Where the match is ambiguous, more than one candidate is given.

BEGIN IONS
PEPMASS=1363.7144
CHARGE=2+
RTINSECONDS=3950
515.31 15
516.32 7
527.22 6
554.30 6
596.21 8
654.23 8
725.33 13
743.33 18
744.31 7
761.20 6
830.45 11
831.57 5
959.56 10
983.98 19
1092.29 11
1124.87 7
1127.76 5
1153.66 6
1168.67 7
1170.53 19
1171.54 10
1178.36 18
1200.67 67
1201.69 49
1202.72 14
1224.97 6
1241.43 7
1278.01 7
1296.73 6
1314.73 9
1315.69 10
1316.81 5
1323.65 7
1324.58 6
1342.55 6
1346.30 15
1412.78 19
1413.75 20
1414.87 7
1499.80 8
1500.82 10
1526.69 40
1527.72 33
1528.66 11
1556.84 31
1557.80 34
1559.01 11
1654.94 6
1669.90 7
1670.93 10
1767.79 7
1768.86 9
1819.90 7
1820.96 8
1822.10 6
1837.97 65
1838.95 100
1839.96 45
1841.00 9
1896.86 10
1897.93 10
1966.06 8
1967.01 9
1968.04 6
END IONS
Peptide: ATAETASEKPALGSPDGAIESLDAALLK
Posterior probability: 99%
Lower-ranked matches: -
PTMs: none
Formula: C117H196N30O44
Theoretical neutral mass: 2725.4022 Da
Mass error: +4.4 ppm
Explained intensity: 61%
Cleavages seen: 12 of 27
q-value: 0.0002
Source protein: Uncharacterized protein (BAE27_09410, A0A1E7YLZ7)
Measured neutral mass: 2725.414 Da
Order not shown by the fragments: A1-E8, P10-A11, G17-A18, S21-D23, A24-K28
Assignments:
  1200.67 y12
  1837.97 y19
  1201.69 y12 iso1
  1526.69 b16
  1557.80 y16 iso1
  1527.72 b16 iso1
  1556.84 y16
  1413.75 y14 iso1
  1412.78 y14
  1170.53 b12
  743.33 b8-H2O
  515.31 y5
  830.45 y8
  1315.69 y13
  1897.93 b20 iso1
  959.56 y9
  1896.86 b20
  1171.54 b12 iso1
  1768.86 b19 iso1
  1967.01 y20 iso1
  1314.73 b14
  1820.96 y19-NH3
  1499.80 y15
  1966.06 y20
  1669.90 y17
  1767.79 b19
  1819.90 y19-H2O
  516.32 y5 iso1
  1296.73 b14-H2O
  527.22 b6-H2O
  761.20 b8
  1654.94 b18
  1153.66 b12-NH3
  1822.10 y19-NH3 iso1
  1316.81 y13 iso1
  831.57 y8 iso1

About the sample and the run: Organism(s): Acidithiobacillus caldus. Sample conditions: strain: DSM 8584; genome: GCF_000175575.2; setting: axenic continuous culture, 38 °C; medium: Mackintosh basal salt medium with 5 mM potassium tetrathionate, pH 2.0. The sample was digested using trypsin. Fragmentation: CID; instrument: LTQ Orbitrap Elite. Expect fragment mass errors of up to 0.5 m/z.